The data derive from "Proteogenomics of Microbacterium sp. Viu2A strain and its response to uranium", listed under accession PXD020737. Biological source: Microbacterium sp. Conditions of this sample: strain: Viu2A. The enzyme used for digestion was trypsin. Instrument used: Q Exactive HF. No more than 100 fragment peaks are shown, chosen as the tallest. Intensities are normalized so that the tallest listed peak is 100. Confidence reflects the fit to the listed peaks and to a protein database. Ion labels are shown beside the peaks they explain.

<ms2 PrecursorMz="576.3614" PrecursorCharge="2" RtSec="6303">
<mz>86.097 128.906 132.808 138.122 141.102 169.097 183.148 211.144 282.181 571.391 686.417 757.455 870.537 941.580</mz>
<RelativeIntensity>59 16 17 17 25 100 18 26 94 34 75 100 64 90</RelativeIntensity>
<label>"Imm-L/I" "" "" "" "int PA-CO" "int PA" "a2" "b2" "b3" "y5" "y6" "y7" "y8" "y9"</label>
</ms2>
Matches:
* LPALADLAVLR [99%]
PTMs: none
Molecular formula: C53H94N14O14
Theoretical neutral mass: 1150.7074 Da
Precursor error: +0.7 ppm
Backbone bonds with an ion: 5 of 10
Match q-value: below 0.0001
Precursor neutral mass: 1150.708 Da
Residues the ladder does not order: L1-P2, L7-R11